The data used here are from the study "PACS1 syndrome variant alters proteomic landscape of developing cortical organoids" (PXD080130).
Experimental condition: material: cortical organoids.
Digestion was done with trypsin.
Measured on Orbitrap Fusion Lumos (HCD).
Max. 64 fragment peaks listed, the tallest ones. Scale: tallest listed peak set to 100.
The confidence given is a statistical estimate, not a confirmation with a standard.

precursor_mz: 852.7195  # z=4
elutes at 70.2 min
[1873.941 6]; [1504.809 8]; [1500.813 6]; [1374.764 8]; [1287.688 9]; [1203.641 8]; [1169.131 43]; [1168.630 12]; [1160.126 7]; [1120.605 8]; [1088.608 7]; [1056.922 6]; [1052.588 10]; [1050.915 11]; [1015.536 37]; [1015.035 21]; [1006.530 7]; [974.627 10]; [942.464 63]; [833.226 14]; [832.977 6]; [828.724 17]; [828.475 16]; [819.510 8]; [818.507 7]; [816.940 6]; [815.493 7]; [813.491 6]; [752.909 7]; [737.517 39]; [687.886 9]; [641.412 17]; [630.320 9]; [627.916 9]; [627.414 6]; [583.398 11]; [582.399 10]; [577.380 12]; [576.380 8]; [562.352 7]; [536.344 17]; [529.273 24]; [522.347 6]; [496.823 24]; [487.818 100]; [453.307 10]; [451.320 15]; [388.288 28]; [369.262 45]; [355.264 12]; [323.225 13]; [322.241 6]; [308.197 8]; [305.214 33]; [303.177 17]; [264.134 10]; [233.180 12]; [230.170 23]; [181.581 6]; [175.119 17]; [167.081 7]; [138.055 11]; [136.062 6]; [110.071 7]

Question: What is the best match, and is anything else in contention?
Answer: (+304.21)-K(+304.21)PAS(+79.97)PPLPATQQEK(+304.21)PSQTPEAGR
Probability correct: 0.99

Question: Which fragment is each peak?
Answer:
175.119: y1
303.177: y3
305.214: whole tag
308.197: internal-PPL
369.262: b1^2
453.307: b3^2
487.818: b4-H3PO4^2
529.273: y5
536.344: b5-H3PO4^2
562.352: internal-EK(+304.21)
630.320: y6
641.412: b7-H3PO4^2
687.886: y10^2
737.517: b1
942.464: y9
974.627: b4-H3PO4
1006.530: y16-NH3^2
1015.035: y16^2
1015.536: y16^2 iso1
1160.126: y19-NH3^2
1168.630: y19^2
1374.764: y10